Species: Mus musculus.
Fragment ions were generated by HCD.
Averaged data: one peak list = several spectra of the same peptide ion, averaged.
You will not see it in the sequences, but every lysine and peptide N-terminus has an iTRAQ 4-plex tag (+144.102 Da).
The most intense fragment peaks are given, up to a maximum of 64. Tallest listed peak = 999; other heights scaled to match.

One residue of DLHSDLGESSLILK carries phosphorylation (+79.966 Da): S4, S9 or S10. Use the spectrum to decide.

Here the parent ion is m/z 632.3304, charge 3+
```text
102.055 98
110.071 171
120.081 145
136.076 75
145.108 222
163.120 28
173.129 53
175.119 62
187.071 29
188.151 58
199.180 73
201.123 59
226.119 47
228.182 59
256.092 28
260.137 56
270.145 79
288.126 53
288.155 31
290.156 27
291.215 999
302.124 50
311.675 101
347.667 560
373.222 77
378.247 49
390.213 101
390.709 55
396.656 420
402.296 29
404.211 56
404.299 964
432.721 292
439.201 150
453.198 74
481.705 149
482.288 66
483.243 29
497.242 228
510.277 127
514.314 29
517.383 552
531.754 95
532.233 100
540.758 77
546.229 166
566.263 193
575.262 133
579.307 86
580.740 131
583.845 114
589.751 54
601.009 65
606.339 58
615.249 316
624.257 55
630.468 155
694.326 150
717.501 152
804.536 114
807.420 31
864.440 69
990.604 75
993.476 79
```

DLHS(ph)DLGESSLILK, modified at S4. It is S4, and not S9, that fits b5^2 at 396.656, b7^2 at 481.705 and b8^2 at 546.229. Evidence: b5^2 at 396.656, b8^2 at 546.229 and y5 at 717.501. Fits S4. Does not fit S10.

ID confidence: very high, 99%
Assigned peaks: imm. E = 102.06; imm. H = 110.07; whole tag = 145.11; int(SL-CO) = 173.13; int(GE) = 187.07; int(SL) = 201.12; b1 = 260.14; int(SSL-H2O) = 270.15; int(SSL) = 288.16; b4-H3PO4^2 = 290.16; y1 = 291.22; b5-H3PO4^2 = 347.67; b2 = 373.22; b5^2 = 396.66; b6-H3PO4^2 = 404.21; y2 = 404.30; b7-H3PO4^2 = 432.72; b6^2 = 453.20; b7^2 = 481.71; a3 = 482.29; b8-H3PO4^2 = 497.24; b3 = 510.28; y3 = 517.38; b9-H3PO4^2 = 540.76; b8^2 = 546.23; b4-H3PO4 = 579.31; b9-H2O^2 = 580.74; b9^2 = 589.75; b10-H2O^2 = 624.26; y4 = 630.47; b5-H3PO4 = 694.33; y5 = 717.50; y6 = 804.54; b6-H3PO4 = 807.42; b7-H3PO4 = 864.44; y8 = 990.60; b8-H3PO4 = 993.48